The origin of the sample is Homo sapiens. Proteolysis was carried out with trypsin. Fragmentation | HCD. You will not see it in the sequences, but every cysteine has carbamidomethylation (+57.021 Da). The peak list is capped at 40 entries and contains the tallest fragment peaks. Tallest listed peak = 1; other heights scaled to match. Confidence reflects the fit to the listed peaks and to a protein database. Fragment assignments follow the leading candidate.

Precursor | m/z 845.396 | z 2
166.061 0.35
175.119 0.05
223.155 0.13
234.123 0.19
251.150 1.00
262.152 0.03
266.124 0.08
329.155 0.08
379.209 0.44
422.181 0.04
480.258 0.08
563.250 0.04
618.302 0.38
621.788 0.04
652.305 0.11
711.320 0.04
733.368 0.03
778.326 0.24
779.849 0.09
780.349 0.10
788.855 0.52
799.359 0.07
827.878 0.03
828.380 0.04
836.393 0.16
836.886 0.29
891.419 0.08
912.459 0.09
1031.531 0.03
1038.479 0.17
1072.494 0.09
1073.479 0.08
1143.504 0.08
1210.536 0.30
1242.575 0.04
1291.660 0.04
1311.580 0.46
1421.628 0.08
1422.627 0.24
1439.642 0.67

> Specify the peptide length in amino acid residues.
Length: 14 residues.

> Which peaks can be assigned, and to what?
y1 at 175.12, a2 at 223.16, b2 at 251.15, y2 at 262.15, int HQ at 266.12, b3 at 379.21, y3 at 422.18, b4 at 480.26, y5 at 618.30, b6 at 652.31, y12-H2O^2 at 711.32, y6 at 778.33, y13-H2O^2 at 779.85, y13-NH3^2 at 780.35, y13^2 at 788.86, parent-H2O^2 at 836.39, parent-NH3^2 at 836.89, y7 at 891.42, b8 at 912.46, y8 at 1038.48, b9 at 1072.49, y10 at 1210.54, y11 at 1311.58, y12-H2O at 1421.63, y12-NH3 at 1422.63, y12 at 1439.64

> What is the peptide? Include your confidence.
IHQTGDFLCPVCSR
Chance of being right: 99%